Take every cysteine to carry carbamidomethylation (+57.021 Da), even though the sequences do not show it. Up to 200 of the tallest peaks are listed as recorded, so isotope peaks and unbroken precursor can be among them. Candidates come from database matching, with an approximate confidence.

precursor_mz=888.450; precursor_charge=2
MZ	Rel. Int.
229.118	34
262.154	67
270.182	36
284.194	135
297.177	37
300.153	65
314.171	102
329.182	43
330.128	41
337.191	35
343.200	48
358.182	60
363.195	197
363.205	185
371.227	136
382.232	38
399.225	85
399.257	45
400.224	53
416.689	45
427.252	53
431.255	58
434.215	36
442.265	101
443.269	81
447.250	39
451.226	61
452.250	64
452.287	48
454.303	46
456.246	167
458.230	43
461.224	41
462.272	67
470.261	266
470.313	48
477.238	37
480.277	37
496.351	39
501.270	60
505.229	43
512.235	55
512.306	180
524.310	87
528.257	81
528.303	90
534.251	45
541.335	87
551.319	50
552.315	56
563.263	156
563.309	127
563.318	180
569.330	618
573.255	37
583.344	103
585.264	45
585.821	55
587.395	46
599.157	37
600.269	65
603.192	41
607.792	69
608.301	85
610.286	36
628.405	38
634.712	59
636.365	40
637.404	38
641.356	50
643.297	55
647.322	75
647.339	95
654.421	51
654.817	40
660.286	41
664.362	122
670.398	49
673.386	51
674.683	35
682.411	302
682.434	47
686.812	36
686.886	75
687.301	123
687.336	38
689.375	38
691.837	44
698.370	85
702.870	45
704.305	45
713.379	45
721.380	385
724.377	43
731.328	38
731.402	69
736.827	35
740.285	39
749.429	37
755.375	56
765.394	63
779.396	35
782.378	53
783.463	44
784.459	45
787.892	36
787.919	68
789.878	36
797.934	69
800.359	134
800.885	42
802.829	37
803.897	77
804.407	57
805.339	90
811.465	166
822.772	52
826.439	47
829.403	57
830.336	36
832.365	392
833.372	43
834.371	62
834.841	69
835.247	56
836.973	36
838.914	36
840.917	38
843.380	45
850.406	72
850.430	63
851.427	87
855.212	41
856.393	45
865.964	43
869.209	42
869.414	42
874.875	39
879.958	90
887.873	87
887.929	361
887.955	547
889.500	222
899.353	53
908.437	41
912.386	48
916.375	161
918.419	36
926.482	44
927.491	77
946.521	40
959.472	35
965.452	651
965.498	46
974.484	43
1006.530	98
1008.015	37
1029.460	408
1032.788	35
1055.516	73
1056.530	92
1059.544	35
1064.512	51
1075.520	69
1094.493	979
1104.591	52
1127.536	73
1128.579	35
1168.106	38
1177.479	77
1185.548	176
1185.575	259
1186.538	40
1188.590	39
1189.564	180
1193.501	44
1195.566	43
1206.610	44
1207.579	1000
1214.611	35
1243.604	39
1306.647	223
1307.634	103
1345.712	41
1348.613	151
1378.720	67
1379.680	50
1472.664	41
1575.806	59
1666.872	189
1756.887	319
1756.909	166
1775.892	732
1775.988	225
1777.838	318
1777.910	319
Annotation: 262.154 y2 +SR, 363.195 y3 +T, 462.272 y4 +V, 563.318 y5 +T, 664.362 y6 +T, 721.380 y7 +G, 850.430 y8 +E, 965.452 y9 +D, 1094.493 y10 +E, 1207.579 y11 +L, 1306.647 y12 +V, 284.194 b3 +GIL, 399.225 b4 +D, 470.261 b5 +A, 569.330 b6 +V, 682.411 b7 +L, 811.465 b8 +E, 926.482 b9 +D, 1055.516 b10 +E, 647.339 y6-NH3, 1189.564 y11-H2O, 851.427 y16-NH3^2, 452.250 b5-H2O, 551.319 b6-H2O, 1195.566 b12-H2O, 371.227 a4, 442.265 a5, 541.335 a6, 654.421 a7, 783.463 a8, 879.958 precursor-NH3^2, 1775.892 precursor, 229.118 internal LD, 300.153 internal LDA, 784.459 a8+i
Call: GILDAVLEDEGTTVTSR [99%]
PTMs: none
Chemical formula: C74H126N20O30
Theoretical neutral mass: 1774.8949 Da
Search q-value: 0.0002
From protein: Dihydrolipoyllysine-residue succinyltransferase component of 2-oxoglutarate dehydrogenase complex (sucB, P0AFG7)
Residues whose order the peaks leave open: G1-L3, S16-R17

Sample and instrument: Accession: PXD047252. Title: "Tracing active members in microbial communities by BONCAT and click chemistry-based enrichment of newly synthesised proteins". Species in the dataset: Saccharomyces cerevisiae and Escherichia coli str. K-12 substr. W3110. Sample conditions: extract: newly synthesised protein eluate (amino acid-blocked streptavidin beads). Peptides were generated by digestion with trypsin. MS used: Bruker Daltonics timsTOF series.